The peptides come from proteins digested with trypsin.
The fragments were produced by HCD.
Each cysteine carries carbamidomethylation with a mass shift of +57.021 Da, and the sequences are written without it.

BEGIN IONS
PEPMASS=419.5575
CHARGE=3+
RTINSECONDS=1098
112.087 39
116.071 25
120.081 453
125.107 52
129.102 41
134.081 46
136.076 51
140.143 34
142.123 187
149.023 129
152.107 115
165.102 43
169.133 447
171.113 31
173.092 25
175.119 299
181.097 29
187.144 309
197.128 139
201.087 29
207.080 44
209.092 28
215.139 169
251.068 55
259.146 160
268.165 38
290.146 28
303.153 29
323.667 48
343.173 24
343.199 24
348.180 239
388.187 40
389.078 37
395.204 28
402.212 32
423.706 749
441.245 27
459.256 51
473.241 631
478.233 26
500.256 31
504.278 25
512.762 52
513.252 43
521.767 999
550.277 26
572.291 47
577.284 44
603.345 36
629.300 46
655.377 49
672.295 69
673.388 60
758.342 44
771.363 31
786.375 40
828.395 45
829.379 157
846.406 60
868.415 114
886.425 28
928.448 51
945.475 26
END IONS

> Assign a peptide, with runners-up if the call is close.
LTPVAEEARDR
Reliability: 99%

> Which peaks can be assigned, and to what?
112.087 imm R-NH3; 171.113 VA internal; 173.092 AE-CO internal; 175.119 y1; 187.144 a2; 197.128 b2-H2O; 201.087 AE internal; 215.139 b2; 259.146 y4^2+; 268.165 PVA internal; 290.146 y2; 323.667 y5^2+; 343.173 ARD internal; 348.180 y9^3+; 388.187 y6^2+; 423.706 y7^2+; 473.241 y8^2+; 500.256 y4-NH3; 512.762 y9-H2O^2+; 513.252 y9-NH3^2+; 521.767 y9^2+; 572.291 y10^2+; 629.300 y5-NH3; 758.342 y6-NH3; 828.395 y7-H2O; 829.379 y7-NH3; 846.406 y7; 928.448 y8-NH3; 945.475 y8